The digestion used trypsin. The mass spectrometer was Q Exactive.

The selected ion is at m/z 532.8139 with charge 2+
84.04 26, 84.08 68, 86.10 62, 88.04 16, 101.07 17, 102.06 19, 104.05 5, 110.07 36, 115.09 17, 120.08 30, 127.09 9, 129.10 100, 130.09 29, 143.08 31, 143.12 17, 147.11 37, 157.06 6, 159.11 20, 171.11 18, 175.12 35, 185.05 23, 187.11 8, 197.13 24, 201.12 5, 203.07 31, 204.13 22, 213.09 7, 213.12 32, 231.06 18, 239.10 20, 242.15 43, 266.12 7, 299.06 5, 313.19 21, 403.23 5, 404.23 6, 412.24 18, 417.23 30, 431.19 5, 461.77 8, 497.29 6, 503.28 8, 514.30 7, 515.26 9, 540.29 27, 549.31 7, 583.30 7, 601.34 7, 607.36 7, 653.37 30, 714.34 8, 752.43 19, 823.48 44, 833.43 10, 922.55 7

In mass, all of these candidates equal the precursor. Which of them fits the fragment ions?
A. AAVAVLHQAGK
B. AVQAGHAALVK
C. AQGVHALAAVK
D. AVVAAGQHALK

A, namely AAVAVLHQAGK. b and y ions matched to peaks: 14 for A, 3 for B, 2 for C and 4 for D.

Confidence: 99%
Assigned peaks: 84.04 is imm. Q-NH3, 84.08 is imm. K-NH3, 86.10 is imm. L/I, 101.07 is imm. Q, 110.07 is imm. H, 115.09 is a2, 129.10 is y1-H2O, 130.09 is y1-NH3, 143.08 is b2, 143.12 is AV-CO internal, 147.11 is y1, 171.11 is AV internal, 187.11 is y2-NH3, 204.13 is y2, 242.15 is b3, 266.12 is HQ internal, 313.19 is b4, 403.23 is y4, 412.24 is y8²⁺, 461.77 is y9²⁺, 497.29 is y10²⁺, 540.29 is y5, 653.37 is y6, 752.43 is y7, 823.48 is y8, 922.55 is y9